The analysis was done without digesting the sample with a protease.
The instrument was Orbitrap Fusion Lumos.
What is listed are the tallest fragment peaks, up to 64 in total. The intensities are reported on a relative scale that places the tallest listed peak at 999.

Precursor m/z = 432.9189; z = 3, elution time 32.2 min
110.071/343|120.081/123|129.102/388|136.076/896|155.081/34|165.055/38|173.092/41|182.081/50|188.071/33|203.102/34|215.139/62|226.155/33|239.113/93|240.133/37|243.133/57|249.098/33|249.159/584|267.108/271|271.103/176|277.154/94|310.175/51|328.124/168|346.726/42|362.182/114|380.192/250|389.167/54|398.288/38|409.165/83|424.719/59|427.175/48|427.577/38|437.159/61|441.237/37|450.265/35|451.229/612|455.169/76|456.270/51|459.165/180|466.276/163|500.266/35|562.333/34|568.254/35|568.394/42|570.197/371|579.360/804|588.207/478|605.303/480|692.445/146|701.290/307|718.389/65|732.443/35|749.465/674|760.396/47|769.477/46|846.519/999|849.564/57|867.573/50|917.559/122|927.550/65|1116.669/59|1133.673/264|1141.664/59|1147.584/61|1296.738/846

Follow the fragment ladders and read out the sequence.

The precursor appears at m/z 432.9189 with charge 3+; its neutral mass is 1295.735 Da.

y series from the C-terminal end, starting value H2O + H+ (19.018):
y1 182.081: +163.063 = Y
y2 310.175: +128.094 = K
y3 466.276: +156.101 = R
y4 579.360: +113.084 = L/I
y5 692.445: +113.085 = L/I
y6 749.465: +57.020 = G
y7 846.519: +97.054 = P
y8 917.559: +71.040 = A
How far from the last y ion to MH+? 379.18 = an unread stretch

b series from the N-terminal end, starting value H+ (1.007):
b2 267.108: +266.101 = a gap that fits E + H (order open)
b3 380.192: +113.084 = L/I
b4 451.229: +71.037 = A
b6 605.303: +154.074 = a gap that fits G + P (order open)
b7 718.389: +113.086 = L/I

Reading, N- to C-terminus: [266.101 Da]LAPGLLRKY (unresolved stretches are given as masses). Mass does not tell L from I, so L stands for either.

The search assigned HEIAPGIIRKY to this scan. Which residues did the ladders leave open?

266.101 = HE (calculated 266.102)
Total: 1295.735 Da calculated, 1295.735 Da from the precursor.

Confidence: 99%
Fragment assignments: 182.081 is y1+, 310.175 is y2+, 466.276 is y3+, 579.360 is y4+, 692.445 is y5+, 346.726 is y5++, 749.465 is y6+, 846.519 is y7+, 917.559 is y8+, 267.108 is b2+, 380.192 is b3+, 451.229 is b4+, 605.303 is b6+, 718.389 is b7+, 562.333 is y4-NH3+, 732.443 is y6-NH3+, 1141.664 is y10-H2O+, 249.098 is b2-H2O+, 362.182 is b3-H2O+, 239.113 is a2+, 1296.738 is parent+, 155.081 is PG internal, 215.139 is EI-CO internal, 243.133 is EI internal, 398.288 is IRK internal, 110.071 is imm(H), 136.076 is imm(Y)